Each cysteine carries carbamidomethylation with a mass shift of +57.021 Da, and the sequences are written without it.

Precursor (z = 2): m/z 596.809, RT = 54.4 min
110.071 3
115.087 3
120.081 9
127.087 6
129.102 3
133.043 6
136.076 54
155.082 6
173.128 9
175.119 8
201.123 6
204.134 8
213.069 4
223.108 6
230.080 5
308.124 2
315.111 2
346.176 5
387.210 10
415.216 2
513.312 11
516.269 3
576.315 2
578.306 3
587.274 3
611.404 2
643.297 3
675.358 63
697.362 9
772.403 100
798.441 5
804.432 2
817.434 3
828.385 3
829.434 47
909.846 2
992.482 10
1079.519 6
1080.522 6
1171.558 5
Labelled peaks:
| m/z | ion |
|---|---|
| 175.119 | y1 +R |
| 578.306 | y5 |
| 675.358 | y6 +P |
| 772.403 | y7 +P |
| 829.434 | y8 +G |
| 415.216 | y8++ |
| 992.482 | y9 +Y |
| 1079.519 | y10 +S |
| 201.123 | b2 +LS |
| 346.176 | b3-H2O |
| 173.128 | a2 |
| 127.087 | int. GP-CO |
| 155.082 | int. GP |
| 308.124 | int. SYG |
| 120.081 | imm F |
| 136.076 | imm Y |
| 1080.522 | y10 iso1 |
Matches:
1) LSYGPPGAFQR (firm, 99%)
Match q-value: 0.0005; Protein: GH14048p (anon-WO0140519.212, Q9VE97); Protein's organism: Drosophila melanogaster; Precursor neutral mass: 1191.603 Da

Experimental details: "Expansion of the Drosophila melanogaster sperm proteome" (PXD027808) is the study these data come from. Sample: Drosophila melanogaster. Sample conditions: strain: w1118; material: sperm from seminal vesicles; time: 7 days old; medium: cornmeal medium. Protein cleavage by trypsin. MS used: Q Exactive.